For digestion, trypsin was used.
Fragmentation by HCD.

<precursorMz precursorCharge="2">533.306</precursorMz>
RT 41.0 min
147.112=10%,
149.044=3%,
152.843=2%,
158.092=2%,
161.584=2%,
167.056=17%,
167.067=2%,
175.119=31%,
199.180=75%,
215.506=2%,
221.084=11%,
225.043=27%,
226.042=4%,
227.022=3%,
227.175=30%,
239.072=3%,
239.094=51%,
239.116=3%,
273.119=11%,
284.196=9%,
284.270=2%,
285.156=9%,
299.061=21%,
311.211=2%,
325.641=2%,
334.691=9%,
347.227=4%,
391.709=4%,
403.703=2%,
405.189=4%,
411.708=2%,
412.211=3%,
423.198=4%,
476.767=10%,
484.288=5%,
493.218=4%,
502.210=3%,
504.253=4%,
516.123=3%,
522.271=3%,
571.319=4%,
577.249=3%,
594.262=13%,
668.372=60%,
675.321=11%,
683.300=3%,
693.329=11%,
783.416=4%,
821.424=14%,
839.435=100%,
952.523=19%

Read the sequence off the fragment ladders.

The neutral mass calculated from the precursor m/z 533.306 and charge 2+ is 1064.597 Da.

Take water plus a proton (19.018) as the start and read the y series from the C-terminus:
y1 147.112: +128.094 = K
y3 347.227: +200.115 = a gap, perhaps L/I + S, or T + V
y4 484.288: +137.061 = H
y5 571.319: +87.031 = S
y6 668.372: +97.053 = P
y8 839.435: +171.063 = a gap, perhaps G + N
y9 952.523: +113.088 = L/I
Step from the last y ion to MH+: 113.08 = L/I

b fragments, read from the N-terminus, starting with one proton (1.007):
b2 227.175: +226.168 = a mass that would fit L/I + L/I
b3 284.196: +57.021 = G

The complement of y 668.372 lies 114.04 from b 284.196: N

Sequence with mass gaps: LLGNPSH[200.115]K. Leu and Ile weigh the same, so both are written L.

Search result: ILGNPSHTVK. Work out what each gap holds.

200.115 Da is TV, whose residues add up to 200.116.
Total: 1064.598 Da calculated, 1064.597 Da from the precursor.

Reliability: very strong, 99%
Annotated peaks: 147.11 -> y1, 199.18 -> a2, 227.18 -> b2, 284.20 -> b3, 285.16 -> int LGN, 334.69 -> y6 2+, 347.23 -> y3, 391.71 -> y7 2+, 411.71 -> y8-NH3 2+, 423.20 -> int PSHT, 476.77 -> y9 2+, 484.29 -> y4, 571.32 -> y5, 668.37 -> y6, 821.42 -> y8-H2O, 839.44 -> y8, 952.52 -> y9